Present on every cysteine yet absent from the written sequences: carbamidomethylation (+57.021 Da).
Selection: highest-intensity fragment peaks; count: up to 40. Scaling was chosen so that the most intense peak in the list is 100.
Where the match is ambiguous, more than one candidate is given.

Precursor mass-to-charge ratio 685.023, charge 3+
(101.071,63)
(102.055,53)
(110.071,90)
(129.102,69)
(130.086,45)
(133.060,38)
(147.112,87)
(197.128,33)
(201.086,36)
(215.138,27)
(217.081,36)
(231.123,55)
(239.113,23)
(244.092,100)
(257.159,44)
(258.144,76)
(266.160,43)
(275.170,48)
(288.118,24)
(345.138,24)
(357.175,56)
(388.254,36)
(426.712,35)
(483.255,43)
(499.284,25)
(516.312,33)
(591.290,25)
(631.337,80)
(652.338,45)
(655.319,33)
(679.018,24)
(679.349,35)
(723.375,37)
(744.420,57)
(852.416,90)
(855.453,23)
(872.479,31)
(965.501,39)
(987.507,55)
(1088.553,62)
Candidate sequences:
  KHTDAVAELTDQLDQIQK (very strong, 99%)
Modified residues: none; Monoisotopic mass: 2052.0487 Da; Bond coverage: 13 of 17; Observed mass: 2052.047 Da; Stretches of unproven order: K1-H2, T3-V6
Peaks accounted for: 101.071 -> immonium Q; 102.055 -> immonium E; 110.071 -> immonium H; 129.102 -> y1-H2O; 130.086 -> y1-NH3; 147.112 -> y1; 197.128 -> LT-H2O internal; 201.086 -> AE internal; 215.138 -> LT internal; 217.081 -> TD internal; 239.113 -> HT internal; 244.092 -> DQ internal; 257.159 -> y2-H2O; 258.144 -> y2-NH3; 266.160 -> b2; 275.170 -> y2; 288.118 -> TDA internal; 345.138 -> TDQ internal; 357.175 -> DQL internal; 388.254 -> y3; 426.712 -> b8²⁺; 483.255 -> b9²⁺; 499.284 -> y4-NH3; 516.312 -> y4; 591.290 -> b11²⁺; 631.337 -> y5; 652.338 -> b6; 655.319 -> b12²⁺; 679.018 -> prec-H2O³⁺; 679.349 -> prec-NH3³⁺; 723.375 -> b7; 744.420 -> y6; 852.416 -> b8; 855.453 -> y7-NH3; 872.479 -> y7; 965.501 -> b9; 987.507 -> y8; 1088.553 -> y9

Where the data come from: Origin (species): Brugia malayi. Sample conditions: material: whole worms; time: adult male; treatment: PNGase F deglycosylation in 18O water; extract: total tryptic peptides (no enrichment). The digest was prepared with trypsin. Spectra were acquired on Q Exactive.